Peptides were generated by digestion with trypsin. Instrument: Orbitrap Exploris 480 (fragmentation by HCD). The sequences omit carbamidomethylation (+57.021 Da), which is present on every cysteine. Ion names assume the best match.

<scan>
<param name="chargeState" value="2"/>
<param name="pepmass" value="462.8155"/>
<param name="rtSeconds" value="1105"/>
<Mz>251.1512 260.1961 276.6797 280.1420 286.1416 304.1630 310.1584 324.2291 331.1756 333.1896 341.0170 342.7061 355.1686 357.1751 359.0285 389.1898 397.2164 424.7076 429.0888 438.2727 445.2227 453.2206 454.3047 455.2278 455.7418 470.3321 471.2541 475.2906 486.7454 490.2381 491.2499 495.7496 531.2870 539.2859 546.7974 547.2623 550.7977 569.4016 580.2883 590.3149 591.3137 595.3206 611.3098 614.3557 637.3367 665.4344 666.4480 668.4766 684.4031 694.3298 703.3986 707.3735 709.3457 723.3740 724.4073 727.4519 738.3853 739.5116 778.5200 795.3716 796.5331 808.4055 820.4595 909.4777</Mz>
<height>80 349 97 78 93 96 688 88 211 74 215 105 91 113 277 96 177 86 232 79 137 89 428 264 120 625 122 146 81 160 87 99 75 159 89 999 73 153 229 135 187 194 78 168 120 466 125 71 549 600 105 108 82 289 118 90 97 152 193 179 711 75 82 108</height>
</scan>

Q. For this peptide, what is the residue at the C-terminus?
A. Lysine [K].

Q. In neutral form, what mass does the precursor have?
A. In daltons, 923.616, from (m/z − 1.00728) × 2.

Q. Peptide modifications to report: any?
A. Modifications to report: none.

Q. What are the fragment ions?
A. 260.1961 -> y2 +LK, 470.3321 -> y4 +PL, 569.4016 -> y5 +V, 668.4766 -> y6 +V, 739.5116 -> y7 +A, 796.5331 -> y8 +G, 276.6797 -> b6^2, 665.4344 -> b7 +L, 778.5200 -> b8 +L, 438.2727 -> b5-NH3, 454.3047 -> prec-NH3^2, 324.2291 -> PLL internal

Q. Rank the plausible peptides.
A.
* KGAVVPLLK (99%)

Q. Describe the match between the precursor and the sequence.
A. The theoretical m/z is 462.8157, which gives an error of -0.4 ppm.

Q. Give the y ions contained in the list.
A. y2, y4, y5, y6, y7 and y8.

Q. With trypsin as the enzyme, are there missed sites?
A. 1, on the C-terminal side of K1.

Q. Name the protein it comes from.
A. Acetyl-coenzyme A synthetase (acsA, A0AAE6FYK7), residues 207 to 215 (shared; other genes: 1).